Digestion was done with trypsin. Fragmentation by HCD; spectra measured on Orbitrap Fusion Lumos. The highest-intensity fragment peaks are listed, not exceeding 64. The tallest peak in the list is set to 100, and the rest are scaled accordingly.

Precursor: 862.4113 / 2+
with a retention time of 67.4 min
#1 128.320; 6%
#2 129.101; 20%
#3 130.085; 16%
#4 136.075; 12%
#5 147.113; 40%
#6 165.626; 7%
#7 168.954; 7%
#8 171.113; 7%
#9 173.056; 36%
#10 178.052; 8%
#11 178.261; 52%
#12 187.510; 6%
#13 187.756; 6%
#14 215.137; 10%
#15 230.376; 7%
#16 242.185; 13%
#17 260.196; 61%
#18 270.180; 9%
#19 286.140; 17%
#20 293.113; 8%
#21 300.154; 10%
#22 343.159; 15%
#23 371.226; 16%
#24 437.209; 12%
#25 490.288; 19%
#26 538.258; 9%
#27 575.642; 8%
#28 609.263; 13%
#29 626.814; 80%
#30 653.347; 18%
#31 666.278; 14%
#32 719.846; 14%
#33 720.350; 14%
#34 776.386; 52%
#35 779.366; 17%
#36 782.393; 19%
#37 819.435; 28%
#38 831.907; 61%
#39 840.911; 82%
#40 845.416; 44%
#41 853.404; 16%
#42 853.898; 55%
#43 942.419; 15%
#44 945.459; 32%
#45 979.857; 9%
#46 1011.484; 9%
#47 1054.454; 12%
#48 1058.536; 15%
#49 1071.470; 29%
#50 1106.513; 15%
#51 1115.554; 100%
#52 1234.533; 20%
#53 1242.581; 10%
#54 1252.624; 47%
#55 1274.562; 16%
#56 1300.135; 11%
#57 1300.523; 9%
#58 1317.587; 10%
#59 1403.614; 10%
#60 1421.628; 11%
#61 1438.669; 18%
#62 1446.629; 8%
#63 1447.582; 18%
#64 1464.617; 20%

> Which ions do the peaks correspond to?
y1 = 147.11, y2 = 260.20, y4 = 490.29, y5 = 653.35, y6 = 782.39, y7 = 945.46, y8 = 1058.54, y9 = 1115.55, y10 = 1252.62, y10^2 = 626.81, y12 = 1438.67, y12^2 = 719.85, y13^2 = 776.39, b1 = 173.06, b2 = 286.14, b3 = 343.16, b5 = 609.26, b6 = 666.28, b7 = 779.37, b8 = 942.42, b9 = 1071.47, b10 = 1234.53, b12 = 1464.62, y1-H2O = 129.10, y1-NH3 = 130.09, y2-H2O = 242.19, y3-H2O = 371.23, b11-H2O = 1317.59, b12-H2O = 1446.63, prec-H2O^2 = 853.40, prec-NH3^2 = 853.90, int(LG) = 171.11, int(YE) = 293.11, int(LGE) = 300.15, int(LGEH) = 437.21, immonium Y = 136.08, y12^2 M+1 = 720.35

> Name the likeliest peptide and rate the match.
[Carbamyl]-ELGEHGLYEYTELK
Estimated probability: 90%